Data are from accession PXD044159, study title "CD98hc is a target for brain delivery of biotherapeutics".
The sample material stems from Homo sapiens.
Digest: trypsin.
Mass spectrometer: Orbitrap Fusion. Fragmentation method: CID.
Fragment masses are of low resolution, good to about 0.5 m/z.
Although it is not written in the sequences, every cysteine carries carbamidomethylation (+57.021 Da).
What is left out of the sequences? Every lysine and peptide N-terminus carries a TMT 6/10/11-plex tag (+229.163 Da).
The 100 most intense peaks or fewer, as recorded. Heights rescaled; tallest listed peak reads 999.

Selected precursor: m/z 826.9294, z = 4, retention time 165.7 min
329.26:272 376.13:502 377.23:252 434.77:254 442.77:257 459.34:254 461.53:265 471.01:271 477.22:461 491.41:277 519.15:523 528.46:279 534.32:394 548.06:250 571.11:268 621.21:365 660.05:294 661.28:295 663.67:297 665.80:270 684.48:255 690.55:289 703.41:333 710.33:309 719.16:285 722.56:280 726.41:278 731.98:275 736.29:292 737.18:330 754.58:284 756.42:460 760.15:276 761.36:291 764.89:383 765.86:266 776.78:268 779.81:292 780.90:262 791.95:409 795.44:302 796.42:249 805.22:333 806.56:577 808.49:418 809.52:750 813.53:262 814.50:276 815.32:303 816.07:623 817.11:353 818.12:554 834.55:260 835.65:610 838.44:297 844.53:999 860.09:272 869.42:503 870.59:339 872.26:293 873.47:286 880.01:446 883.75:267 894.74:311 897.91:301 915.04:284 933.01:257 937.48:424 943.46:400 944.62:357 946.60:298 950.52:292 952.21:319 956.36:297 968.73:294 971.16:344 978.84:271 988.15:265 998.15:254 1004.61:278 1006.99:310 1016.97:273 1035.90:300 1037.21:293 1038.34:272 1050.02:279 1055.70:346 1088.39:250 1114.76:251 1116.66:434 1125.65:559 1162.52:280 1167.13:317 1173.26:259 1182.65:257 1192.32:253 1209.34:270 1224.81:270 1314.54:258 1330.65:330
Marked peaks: [(376.13, "y_1 +K"), (477.22, "y_2 +T"), (534.32, "y_3 +G"), (621.21, "y_4 +S"), (736.29, "y_5 +D"), (816.07, "y_15^2"), (844.53, "y_16^2 +G"), (880.01, "y_17^2 +A"), (988.15, "y_19^2 +SE"), (1125.65, "y_21^2 +DC"), (329.26, "b_1 +V"), (756.42, "b_6"), (869.42, "b_7 +L"), (956.36, "b_8 +S"), (1055.70, "b_9 +V"), (1330.65, "b_11 +DC"), (915.04, "b_17^2"), (950.52, "b_18^2 +A"), (1006.99, "b_19^2 +L"), (1035.90, "b_20^2 +G"), (1192.32, "b_23^2 +LEA"), (998.15, "b_19-18^2"), (870.59, "b_7+i")]
Proposed peptide: VGEAGLLSVDCSEAGPGALGLEAVSDSGTK - 99%
Modifications: only the fixed ones; Molecular formula: C134[13C]8H236N34[15N]2O51S; Calculated mass: 3303.6910 Da; Share of listed intensity explained: 27%; Backbone bonds with an ion: 19 of 29; Protein: Filamin-B (FLNB, O75369); Residues: 1148-1177; Species: Homo sapiens; Neutral mass: 3303.688 Da